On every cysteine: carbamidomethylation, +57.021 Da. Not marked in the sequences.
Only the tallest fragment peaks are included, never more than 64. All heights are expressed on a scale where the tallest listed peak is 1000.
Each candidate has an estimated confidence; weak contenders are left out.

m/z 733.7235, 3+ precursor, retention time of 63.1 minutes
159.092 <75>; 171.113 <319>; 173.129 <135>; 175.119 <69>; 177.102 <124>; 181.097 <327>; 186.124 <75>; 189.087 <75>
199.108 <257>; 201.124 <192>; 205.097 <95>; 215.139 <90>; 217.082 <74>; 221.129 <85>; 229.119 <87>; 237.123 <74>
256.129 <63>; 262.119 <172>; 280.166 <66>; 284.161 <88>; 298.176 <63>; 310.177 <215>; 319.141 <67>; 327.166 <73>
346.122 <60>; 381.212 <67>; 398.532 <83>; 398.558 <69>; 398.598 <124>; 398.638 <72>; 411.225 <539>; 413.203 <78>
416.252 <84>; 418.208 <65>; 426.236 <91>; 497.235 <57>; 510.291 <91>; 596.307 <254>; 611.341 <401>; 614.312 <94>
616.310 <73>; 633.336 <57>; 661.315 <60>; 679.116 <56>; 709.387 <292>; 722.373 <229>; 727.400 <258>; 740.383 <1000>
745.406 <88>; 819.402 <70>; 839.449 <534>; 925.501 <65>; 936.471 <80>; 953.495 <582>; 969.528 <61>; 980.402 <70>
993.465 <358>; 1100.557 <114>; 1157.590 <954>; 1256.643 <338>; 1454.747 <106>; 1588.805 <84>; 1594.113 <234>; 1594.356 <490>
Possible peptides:
- LGSSVSTIPTVGFNVETVTYK (confidence 99%)
Theoretical neutral mass: 2198.1471 Da
Precursor mass error: +0.7 ppm
Share of listed intensity explained: 71%
Bond coverage: 12 of 20
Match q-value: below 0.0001
Protein's organism: Schistosoma mansoni
Neutral mass: 2198.149 Da
Stretches of unproven order: L1-G2, S3-I8, P9-T10, Y20-K21
Matched peaks:
171.11: b2
173.13: int. TV-CO
177.10: int. GF-CO
181.10: int. PT-H2O
189.09: int. ST
199.11: int. PT
201.12: int. TV
205.10: int. GF
215.14: int. TI
229.12: int. VE
262.12: int. FN
280.17: int. PTV-H2O
298.18: int. PTV
310.18: y2
319.14: int. GFN
327.17: b4-H2O
411.23: y3
418.21: int. VGFN
426.24: b5-H2O
510.29: y4
611.34: y5
614.31: b7-H2O
616.31: int. PTVGFN
722.37: y6-H2O
727.40: b8-H2O
740.38: y6
745.41: b8
839.45: y7
925.50: b10-H2O
936.47: y8-NH3
953.50: y8
1100.56: y9
1157.59: y10
1256.64: y11
1454.75: y13
1588.81: b16

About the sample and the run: The sample under study is from Schistosoma mansoni. The sample: material: esophageal fragment; time: adult, 45 days after mouse infection. Digestion: trypsin.